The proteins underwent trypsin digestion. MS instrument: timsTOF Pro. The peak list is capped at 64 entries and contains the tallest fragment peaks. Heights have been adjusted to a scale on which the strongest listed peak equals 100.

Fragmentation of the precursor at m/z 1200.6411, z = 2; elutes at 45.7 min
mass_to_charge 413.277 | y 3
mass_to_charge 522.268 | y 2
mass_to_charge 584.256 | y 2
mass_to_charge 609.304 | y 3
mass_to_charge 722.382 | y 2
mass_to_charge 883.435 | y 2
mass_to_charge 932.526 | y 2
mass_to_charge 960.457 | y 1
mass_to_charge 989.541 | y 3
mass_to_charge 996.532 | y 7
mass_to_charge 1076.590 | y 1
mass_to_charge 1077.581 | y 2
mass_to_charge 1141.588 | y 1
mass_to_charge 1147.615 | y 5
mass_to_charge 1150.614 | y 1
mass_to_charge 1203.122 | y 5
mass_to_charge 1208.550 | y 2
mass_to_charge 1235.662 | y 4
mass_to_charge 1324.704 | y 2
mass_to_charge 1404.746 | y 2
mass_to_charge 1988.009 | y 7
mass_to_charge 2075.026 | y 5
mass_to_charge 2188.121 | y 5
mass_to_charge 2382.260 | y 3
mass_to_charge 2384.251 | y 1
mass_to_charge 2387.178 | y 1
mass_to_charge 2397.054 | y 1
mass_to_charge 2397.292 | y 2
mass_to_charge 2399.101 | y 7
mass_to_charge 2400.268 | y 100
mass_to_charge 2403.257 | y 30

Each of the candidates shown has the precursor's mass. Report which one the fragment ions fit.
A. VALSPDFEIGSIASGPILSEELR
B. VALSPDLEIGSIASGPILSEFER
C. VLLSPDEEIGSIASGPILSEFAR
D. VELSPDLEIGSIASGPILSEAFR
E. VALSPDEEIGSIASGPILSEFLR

VLLSPDEEIGSIASGPILSEFAR, choice C. The b and y ion matches total 0 for A, 0 for B, 15 for C, 11 for D and 0 for E.

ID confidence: confident, 99%
Assigned peaks: 413.277: b4 | 522.268: y4 | 584.256: int PDEEI | 609.304: y5 | 722.382: y6 | 883.435: b8 | 932.526: y8 | 989.541: y9 | 996.532: b9 | 1076.590: y10 | 1147.615: y11 | 1235.662: b12-H2O | 1324.704: b13 | 1404.746: y14 | 1988.009: y19 | 2075.026: y20 | 2188.121: y21 | 2400.268: p